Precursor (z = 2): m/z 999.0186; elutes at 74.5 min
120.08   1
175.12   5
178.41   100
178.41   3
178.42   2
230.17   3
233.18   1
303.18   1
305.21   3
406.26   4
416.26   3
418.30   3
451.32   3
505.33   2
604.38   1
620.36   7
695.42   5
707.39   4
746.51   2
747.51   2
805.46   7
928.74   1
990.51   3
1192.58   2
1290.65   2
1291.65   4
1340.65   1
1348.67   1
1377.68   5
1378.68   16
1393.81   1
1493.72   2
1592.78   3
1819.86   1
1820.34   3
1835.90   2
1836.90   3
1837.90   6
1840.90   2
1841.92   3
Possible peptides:
  (tmtpro)-TVDSPIC(cam)DFLELQR (almost certain)
PTMs: a TMTpro tag on the N-terminus and carbamidomethylation on C7 | Precursor mass error: -1.7 ppm | Precursor neutral mass: 1996.023 Da | Termini: one end was not made by the enzyme
Peak identities:
120.08 imm F
175.12 y1
303.18 y2
305.21 tag ion
406.26 b1
416.26 y3
505.33 b2
620.36 b3
707.39 b4
805.46 y6
990.51 prec-NH3++
1192.58 b8
1290.65 y10
1377.68 y11

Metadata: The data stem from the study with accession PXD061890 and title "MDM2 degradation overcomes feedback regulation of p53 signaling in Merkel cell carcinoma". The sample under study is from Homo sapiens. Proteins were digested with trypsin. Precursors were fragmented using HCD; instrument: Orbitrap Fusion Lumos.